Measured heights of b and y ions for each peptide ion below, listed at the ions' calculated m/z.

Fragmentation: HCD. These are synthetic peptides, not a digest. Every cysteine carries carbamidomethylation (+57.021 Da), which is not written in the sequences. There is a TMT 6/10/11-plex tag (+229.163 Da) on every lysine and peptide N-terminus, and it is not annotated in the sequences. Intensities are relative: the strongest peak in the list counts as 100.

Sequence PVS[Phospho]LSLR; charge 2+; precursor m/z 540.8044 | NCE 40
175.119/100.0 y1
288.203/17.0 y2
375.235/12.0 y3
426.291/22.0 b2
488.319/17.0 y4
593.290/17.0 b3
706.374/8.0 b4
906.490/3.0 b6

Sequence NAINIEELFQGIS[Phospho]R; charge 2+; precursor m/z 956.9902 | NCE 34
175.119/48.0 y1
344.213/70.0 b1
415.250/100.0 b2
528.334/69.0 b3
642.377/57.0 b4
755.461/31.0 b5
884.504/32.0 b6
1013.547/44.0 b7
1126.631/40.0 b8
1273.699/18.0 b9
1401.758/24.0 b10

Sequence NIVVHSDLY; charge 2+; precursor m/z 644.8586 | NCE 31
295.165/3.0 y2
344.213/3.0 b1
396.750/16.0 b5(2+)
440.266/12.0 b6(2+)
457.297/10.0 b2
497.780/100.0 b7(2+)
554.322/15.0 b8(2+)
556.366/32.0 b3
634.283/6.0 y5
655.434/64.0 b4
733.352/1.0 y6
792.493/7.0 b5
994.552/2.0 b7

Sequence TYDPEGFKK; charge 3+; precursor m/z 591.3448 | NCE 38
331.218/7.0 b1
367.270/1.0 y2(2+)
376.276/14.0 y1
440.805/2.0 y3(2+)
469.315/15.0 y4(2+)
494.281/3.0 b2
533.837/2.0 y5(2+)
582.363/100.0 y6(2+)
609.308/60.0 b3
639.877/3.0 y7(2+)
698.879/2.0 b8(2+)
721.408/4.0 y8(2+)
733.534/1.0 y2
835.404/3.0 b5
937.624/1.0 y4
1163.719/1.0 y6

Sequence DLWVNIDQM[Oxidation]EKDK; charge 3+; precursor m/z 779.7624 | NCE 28
345.197/25.0 b1
376.276/75.0 y1
424.784/25.0 y3(2+)
458.281/25.0 b2
626.852/100.0 y6(2+)
644.361/25.0 b3
743.429/25.0 b4
857.472/25.0 b5
981.506/50.0 b12(2+)
1085.583/50.0 b7

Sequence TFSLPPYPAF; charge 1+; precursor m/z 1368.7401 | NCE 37
237.123/2.0 y2
331.218/18.0 b1
334.176/25.0 y3
478.286/30.0 b2
497.239/5.0 y4
565.318/100.0 b3
594.292/3.0 y5
678.402/32.0 b4
691.345/36.0 y6
775.455/6.0 b5
1035.571/1.0 b7

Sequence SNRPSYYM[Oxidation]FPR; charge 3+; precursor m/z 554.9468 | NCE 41
175.119/89.4 y1
210.124/3.5 y3(2+)
272.172/48.2 y2
294.177/55.3 b3(2+)
317.202/34.1 b1
342.703/8.2 b4(2+)
386.219/14.1 b5(2+)
419.240/35.3 y3
431.245/36.5 b2
467.751/48.2 b6(2+)
549.282/100.0 b7(2+)
566.276/7.1 y4
587.346/8.2 b3
622.800/18.8 b8(2+)
696.334/4.7 b9(2+)
729.339/7.1 y5
771.431/1.2 b5
892.402/3.5 y6
934.494/7.1 b6
979.434/4.7 y7
1076.487/4.7 y8
1097.558/11.8 b7

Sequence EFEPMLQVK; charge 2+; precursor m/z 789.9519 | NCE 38
359.213/80.0 b1
376.276/81.0 y1
472.794/2.0 y6(2+)
475.344/40.0 y2
506.281/46.0 b2
603.403/30.0 y3
635.324/100.0 b3
716.487/19.0 y4
732.377/13.0 b4
847.527/6.0 y5
863.417/27.0 b5
944.580/58.0 y6
976.501/16.0 b6
1073.623/6.0 y7
1104.560/15.0 b7
1203.628/6.0 b8
1220.691/6.0 y8

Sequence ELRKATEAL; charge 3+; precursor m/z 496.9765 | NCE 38
132.102/53.0 y1
203.139/31.3 y2
314.703/10.8 b3(2+)
359.213/61.4 b1
472.297/16.9 b2
509.316/28.9 y7(2+)
528.850/3.6 b5(2+)
565.858/100.0 y8(2+)
628.398/6.0 b3
643.895/25.3 b7(2+)
679.414/8.4 b8(2+)
861.524/6.0 y6

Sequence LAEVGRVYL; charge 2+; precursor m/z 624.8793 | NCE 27
295.165/37.5 y2
343.254/75.0 b1
414.291/25.0 b2
428.266/75.0 b6(2+)
477.800/37.5 b7(2+)
543.334/75.0 b3
559.332/100.0 b8(2+)
607.356/12.5 y5
642.402/25.0 b4
706.425/50.0 y6
835.467/12.5 y7
906.504/75.0 y8

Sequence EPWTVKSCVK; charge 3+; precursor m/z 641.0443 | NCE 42
359.213/100.0 b1
376.276/39.0 y1
456.266/12.0 b2
475.344/15.0 y2
540.336/11.0 y5(2+)
589.870/9.0 y6(2+)
600.363/4.0 b6(2+)
640.394/17.0 y7(2+)
642.345/9.0 b3
643.879/2.0 b7(2+)
722.407/39.0 y4
723.894/3.0 b8(2+)
733.434/8.0 y8(2+)
743.393/14.0 b4
773.429/2.0 b9(2+)
781.960/35.0 y9(2+)
842.461/7.0 b5
1079.665/6.0 y5

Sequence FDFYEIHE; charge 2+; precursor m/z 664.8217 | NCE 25
285.119/100.0 y2
377.239/3.0 b1
398.203/19.0 y3
492.266/12.0 b2
527.246/4.0 y4
591.295/73.0 b7(2+)
639.334/8.0 b3
802.397/9.0 b4
837.378/6.0 y6
931.440/63.0 b5
1044.524/83.0 b6

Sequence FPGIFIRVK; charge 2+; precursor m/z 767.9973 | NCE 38
376.276/28.0 y1
377.239/100.0 b1
446.303/2.0 y5(2+)
474.291/4.0 b2
475.344/10.0 y2
530.829/9.0 b7(2+)
531.313/8.0 b3
579.882/30.0 y8(2+)
631.445/3.0 y3
644.397/6.0 b4
744.529/2.0 y4
791.465/6.0 b5
891.598/5.0 y5
904.549/2.0 b6
1060.651/3.0 b7
1061.703/6.0 y7
1158.756/91.0 y8